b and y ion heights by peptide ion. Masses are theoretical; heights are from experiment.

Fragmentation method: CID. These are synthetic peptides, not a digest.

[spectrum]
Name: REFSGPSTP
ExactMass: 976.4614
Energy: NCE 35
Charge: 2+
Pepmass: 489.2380
217.118 [3][y2]  260.629 [1][b4 2+]  286.151 [1][b2]  289.140 [1][b5 2+]  304.150 [1][y3]  337.666 [1][b6 2+]  381.182 [1][b7 2+]  401.203 [4][y4]
431.706 [24][b8 2+]  433.219 [2][b3]  520.251 [2][b4]  545.257 [1][y6]  577.273 [3][b5]  674.326 [1][b6]  692.325 [1][y7]  761.358 [5][b7]
862.405 [100][b8]

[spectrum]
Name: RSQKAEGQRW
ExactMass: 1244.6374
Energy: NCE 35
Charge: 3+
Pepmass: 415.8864
181.103 [1][y2 2+]  205.097 [9][y1]  244.140 [22][b2]  245.132 [5][y3 2+]  273.643 [1][y4 2+]  286.169 [44][b5 2+]  338.164 [53][y5 2+]  350.690 [23][b6 2+]
361.198 [5][y2]  372.199 [51][b3]  373.683 [17][y6 2+]  379.201 [8][b7 2+]  437.730 [4][y7 2+]  489.257 [6][y3]  500.294 [51][b4]  501.759 [36][y8 2+]
521.281 [20][b9 2+]  545.275 [6][y9 2+]  546.278 [100][y4]  571.331 [16][b5]  675.321 [58][y5]  700.374 [1][b6]  746.358 [21][y6]  874.453 [1][y7]

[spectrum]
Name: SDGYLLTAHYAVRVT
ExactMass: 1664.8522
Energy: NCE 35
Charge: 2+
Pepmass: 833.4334
260.088 [1][b3]  375.235 [11][y3]  423.151 [7][b4]  423.235 [7][y7 2+]  458.754 [2][y8 2+]  474.303 [10][y4]  509.277 [5][y9 2+]  536.235 [8][b5]
545.341 [23][y5]  561.267 [1][b10 2+]  565.819 [13][y10 2+]  622.362 [16][y11 2+]  646.320 [4][b12 2+]  649.319 [7][b6]  703.893 [7][y12 2+]  708.404 [45][y6]
724.370 [88][b13 2+]  732.404 [86][y13 2+]  750.367 [10][b7]  773.904 [100][b14 2+]  821.404 [2][b8]  845.463 [59][y7]  916.500 [44][y8]  958.463 [16][b9]
1017.548 [80][y9]  1121.526 [15][b10]  1130.632 [44][y10]  1192.563 [10][b11]  1243.716 [10][y11]  1291.632 [17][b12]  1406.779 [1][y12]  1447.733 [2][b13]
1463.801 [1][y13]  1546.801 [1][b14]

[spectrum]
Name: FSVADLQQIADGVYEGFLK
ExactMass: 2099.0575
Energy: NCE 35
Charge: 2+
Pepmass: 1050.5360
334.176 [1][b3]  405.213 [2][b4]  407.265 [2][y3]  464.287 [17][y4]  520.240 [3][b5]  593.329 [11][y5]  606.319 [1][y11 2+]  633.324 [5][b6]
670.348 [2][y12 2+]  734.378 [1][y13 2+]  756.393 [74][y6]  761.383 [6][b7]  848.433 [1][y15 2+]  855.461 [9][y7]  889.441 [11][b8]  912.483 [49][y8]
933.486 [5][y17 2+]  977.002 [3][y18 2+]  1002.525 [12][b9]  1027.510 [50][y9]  1073.563 [4][b10]  1098.547 [100][y10]  1188.589 [13][b11]  1211.631 [43][y11]
1245.611 [2][b12]  1339.689 [26][y12]  1344.679 [14][b13]  1467.748 [14][y13]  1507.743 [4][b14]  1580.832 [6][y14]  1636.785 [6][b15]  1693.807 [2][b16]
1695.859 [6][y15]  1766.896 [1][y16]  1840.875 [3][b17]  1865.964 [1][y17]  1953.959 [1][b18]

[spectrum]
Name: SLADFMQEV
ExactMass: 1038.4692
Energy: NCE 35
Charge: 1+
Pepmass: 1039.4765
375.187 [4][y3]  387.187 [2][b4]  506.228 [8][y4]  534.256 [5][b5]  653.296 [5][y5]  665.296 [20][b6]  768.323 [3][y6]  793.355 [25][b7]
839.360 [9][y7]  922.398 [100][b8]  952.444 [1][y8]

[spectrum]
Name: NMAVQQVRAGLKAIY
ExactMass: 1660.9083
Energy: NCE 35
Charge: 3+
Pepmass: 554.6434
182.081 [9][y1]  246.091 [7][b2]  295.165 [4][y2]  304.194 [1][y5 2+]  317.128 [7][b3]  366.202 [1][y3]  368.224 [1][y7 2+]  416.196 [4][b4]
446.274 [6][y8 2+]  464.245 [21][b8 2+]  494.297 [4][y4]  495.808 [3][y9 2+]  528.274 [6][b10 2+]  544.255 [2][b5]  559.838 [1][y10 2+]  607.381 [2][y5]
623.867 [21][y11 2+]  648.864 [2][b12 2+]  664.403 [2][y6]  672.313 [1][b6]  673.401 [42][y12 2+]  684.382 [4][b13 2+]  708.920 [100][y13 2+]  735.440 [2][y7]
740.924 [12][b14 2+]  771.382 [2][b7]  774.440 [2][y14 2+]  891.541 [1][y8]  927.483 [17][b8]  990.609 [1][y9]  998.520 [1][b9]

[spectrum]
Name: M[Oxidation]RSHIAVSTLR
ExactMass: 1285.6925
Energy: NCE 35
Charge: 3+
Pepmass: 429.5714
175.119 [2][y1]  195.129 [1][y3 2+]  264.621 [19][b4 2+]  288.179 [4][y5 2+]  288.203 [4][y2]  304.144 [1][b2]  321.163 [56][b5 2+]  323.698 [1][y6 2+]
356.682 [100][b6 2+]  380.240 [13][y7 2+]  389.251 [8][y3]  391.176 [1][b3]  406.216 [33][b7 2+]  448.769 [1][y8 2+]  449.732 [5][b8 2+]  476.283 [52][y4]
492.285 [1][y9 2+]  500.256 [2][b9 2+]  528.235 [91][b4]  556.798 [1][b10 2+]  570.336 [1][y10 2+]  575.351 [74][y5]  641.319 [3][b5]  646.388 [93][y6]
712.356 [3][b6]  759.472 [3][y7]  811.424 [1][b7]

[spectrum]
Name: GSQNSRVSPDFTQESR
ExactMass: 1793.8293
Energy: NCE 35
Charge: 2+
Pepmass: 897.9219
262.151 [5][y2]  273.119 [1][b3]  387.162 [1][b4]  391.194 [1][y3]  457.228 [1][b9 2+]  474.194 [1][b5]  490.228 [1][y8 2+]  519.252 [2][y4]
583.278 [1][y10 2+]  588.276 [1][b11 2+]  620.300 [4][y5]  630.295 [7][b6]  638.799 [1][b12 2+]  661.328 [2][y11 2+]  702.829 [1][b13 2+]  704.844 [4][y12 2+]
729.364 [4][b7]  761.866 [2][y13 2+]  767.350 [100][b14 2+]  767.368 [100][y6]  810.866 [1][b15 2+]  816.396 [10][b8]  825.895 [2][y14 2+]  869.411 [2][y15 2+]
913.449 [1][b9]  979.448 [16][y8]  1028.476 [98][b10]  1066.480 [23][y9]  1165.548 [14][y10]  1175.544 [7][b11]  1276.592 [3][b12]  1321.650 [1][y11]
1404.650 [2][b13]  1408.682 [1][y12]  1533.693 [18][b14]  1620.725 [4][b15]  1650.783 [1][y14]

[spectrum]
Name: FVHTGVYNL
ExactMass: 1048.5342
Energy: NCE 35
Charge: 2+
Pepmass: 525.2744
243.129 [1][b4 2+]  246.145 [38][y2]  247.144 [7][b2]  271.640 [1][b5 2+]  384.203 [21][b3]  402.706 [9][b7 2+]  409.208 [58][y3]  451.740 [99][y8 2+]
459.727 [100][b8 2+]  485.251 [10][b4]  508.277 [13][y4]  542.272 [4][b5]  565.298 [2][y5]  641.341 [99][b6]  666.346 [20][y6]  803.405 [12][y7]
804.404 [97][b7]  902.473 [5][y8]  918.447 [78][b8]

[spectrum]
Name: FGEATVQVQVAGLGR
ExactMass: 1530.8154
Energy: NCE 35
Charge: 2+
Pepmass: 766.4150
232.140 [7][y2]  334.140 [5][b3]  345.224 [4][y3]  400.243 [1][y8 2+]  402.246 [38][y4]  405.177 [11][b4]  464.272 [1][y9 2+]  473.283 [38][y5]
506.225 [10][b5]  564.330 [2][y11 2+]  572.352 [24][y6]  599.849 [3][y12 2+]  605.293 [14][b6]  664.370 [5][y13 2+]  692.881 [4][y14 2+]  700.410 [58][y7]
733.352 [16][b7]  799.478 [41][y8]  832.420 [20][b8]  927.537 [100][y9]  960.479 [12][b9]  1026.605 [42][y10]  1059.547 [19][b10]  1127.653 [31][y11]
1130.584 [22][b11]  1187.605 [3][b12]  1198.690 [9][y12]  1300.690 [16][b13]  1327.733 [1][y13]  1357.711 [5][b14]  1384.754 [1][y14]

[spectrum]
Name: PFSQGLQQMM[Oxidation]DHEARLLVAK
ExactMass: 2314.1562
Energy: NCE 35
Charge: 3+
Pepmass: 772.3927
218.150 [1][y2]  245.128 [5][b2]  272.197 [1][y5 2+]  317.218 [2][y3]  332.160 [5][b3]  350.247 [1][y6 2+]  430.302 [2][y4]  450.287 [2][y8 2+]
460.219 [3][b4]  517.241 [2][b5]  518.817 [29][y9 2+]  543.386 [1][y5]  576.330 [3][y10 2+]  630.325 [3][b6]  699.488 [7][y6]  708.805 [8][b12 2+]
715.368 [12][y12 2+]  779.397 [2][y13 2+]  808.845 [1][b14 2+]  843.427 [15][y14 2+]  886.442 [3][b8]  886.896 [3][b15 2+]  899.567 [10][y8]  899.969 [10][y15 2+]
928.479 [43][y16 2+]  943.438 [4][b16 2+]  992.509 [15][y17 2+]  999.980 [6][b17 2+]  1017.482 [5][b9]  1036.626 [100][y9]  1049.514 [13][b18 2+]  1085.033 [9][b19 2+]
1151.653 [1][y10]  1164.518 [1][b10]  1279.545 [5][b11]  1298.688 [1][y11]  1429.729 [1][y12]  1685.846 [1][y14]

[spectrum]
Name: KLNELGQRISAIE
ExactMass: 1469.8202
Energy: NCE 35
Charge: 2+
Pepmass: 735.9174
242.186 [3][b2]  261.145 [4][y2]  328.192 [1][b6 2+]  332.182 [1][y3]  356.229 [2][b3]  392.222 [1][b7 2+]  419.214 [2][y4]  437.243 [1][y8 2+]
470.272 [7][b8 2+]  485.272 [6][b4]  526.814 [10][b9 2+]  532.298 [2][y5]  558.306 [1][y10 2+]  570.330 [22][b10 2+]  598.356 [13][b5]  605.849 [75][b11 2+]
615.328 [1][y11 2+]  655.377 [5][b6]  662.391 [100][b12 2+]  671.870 [11][y12 2+]  688.399 [12][y6]  783.436 [5][b7]  816.457 [7][y7]  873.479 [60][y8]
939.537 [10][b8]  986.563 [35][y9]  1052.621 [12][b9]  1115.605 [11][y10]  1139.653 [4][b10]  1210.690 [8][b11]  1229.648 [34][y11]  1323.774 [2][b12]
1342.733 [19][y12]

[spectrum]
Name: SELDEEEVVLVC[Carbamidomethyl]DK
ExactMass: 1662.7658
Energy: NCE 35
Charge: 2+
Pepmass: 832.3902
262.140 [13][y2]  330.166 [16][b3]  422.170 [90][y3]  445.193 [54][b4]  481.255 [8][y8 2+]  521.239 [65][y4]  574.235 [24][b5]  610.297 [90][y10 2+]
634.323 [96][y5]  667.811 [17][y11 2+]  703.278 [37][b6]  724.353 [43][y12 2+]  733.391 [100][y6]  931.389 [34][b8]  961.502 [18][y8]  1030.458 [81][b9]
1090.545 [29][y9]  1143.542 [57][b10]  1219.588 [20][y10]  1242.610 [77][b11]  1334.614 [17][y11]  1402.641 [8][b12]  1447.698 [13][y12]  1517.668 [4][b13]

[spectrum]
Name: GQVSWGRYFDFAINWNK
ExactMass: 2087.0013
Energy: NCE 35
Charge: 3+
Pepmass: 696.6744
224.121 [1][y3 2+]  261.156 [5][y2]  281.143 [1][y4 2+]  285.156 [7][b3]  372.188 [5][b4]  373.203 [3][y6 2+]  386.198 [1][b7 2+]  446.737 [6][y7 2+]
447.235 [12][y3]  467.730 [5][b8 2+]  504.251 [3][y8 2+]  541.264 [13][b9 2+]  558.267 [9][b5]  561.278 [42][y4]  577.785 [8][y9 2+]  598.778 [16][b10 2+]
615.289 [15][b6]  659.317 [10][y10 2+]  672.312 [45][b11 2+]  674.362 [71][y5]  707.831 [30][b12 2+]  745.399 [31][y6]  764.373 [44][b13 2+]  765.878 [32][y12 2+]
771.390 [9][b7]  821.394 [14][b14 2+]  858.918 [17][y13 2+]  892.468 [14][y7]  902.434 [100][y14 2+]  914.434 [19][b15 2+]  934.453 [7][b8]  951.968 [68][y15 2+]
971.455 [11][b16 2+]  1007.495 [16][y8]  1015.997 [3][y16 2+]  1081.521 [4][b9]  1154.563 [2][y9]  1196.548 [5][b10]  1317.626 [1][y10]  1343.617 [1][b11]
1414.654 [2][b12]  1527.738 [1][b13]  1941.903 [1][b16]